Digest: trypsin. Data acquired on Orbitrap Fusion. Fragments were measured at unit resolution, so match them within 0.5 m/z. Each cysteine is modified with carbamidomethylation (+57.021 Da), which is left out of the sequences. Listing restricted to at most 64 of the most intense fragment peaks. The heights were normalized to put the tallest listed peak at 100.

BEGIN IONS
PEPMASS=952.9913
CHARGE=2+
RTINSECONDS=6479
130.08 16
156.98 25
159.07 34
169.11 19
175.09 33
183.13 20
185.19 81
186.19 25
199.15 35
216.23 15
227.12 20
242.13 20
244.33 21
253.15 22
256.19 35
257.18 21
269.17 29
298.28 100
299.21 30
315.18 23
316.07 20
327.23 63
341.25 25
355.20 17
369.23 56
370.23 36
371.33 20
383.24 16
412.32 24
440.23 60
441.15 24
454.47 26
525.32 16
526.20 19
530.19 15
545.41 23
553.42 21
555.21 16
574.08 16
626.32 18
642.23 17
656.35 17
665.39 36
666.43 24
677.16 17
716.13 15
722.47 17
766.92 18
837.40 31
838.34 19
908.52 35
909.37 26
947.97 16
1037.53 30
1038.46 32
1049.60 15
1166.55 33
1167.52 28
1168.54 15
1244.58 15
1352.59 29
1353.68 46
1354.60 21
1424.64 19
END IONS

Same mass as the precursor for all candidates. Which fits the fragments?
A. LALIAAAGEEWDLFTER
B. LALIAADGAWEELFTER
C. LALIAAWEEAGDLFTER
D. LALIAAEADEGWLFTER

Selected: C, LALIAAWEEAGDLFTER.

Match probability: 98%
Fragment assignments:
* 175.09 = y1
* 665.39 = y5
* 837.40 = y7
* 908.52 = y8
* 1037.53 = y9
* 1166.55 = y10
* 1352.59 = y11
* 185.19 = b2
* 298.28 = b3
* 553.42 = b6
* 1353.68 = b13
* 722.47 = b7-NH3
* 383.24 = a4
* 525.32 = a6
* 159.07 = imm W
* 838.34 = y7+i
* 1167.52 = y10+i
* 1354.60 = b13+i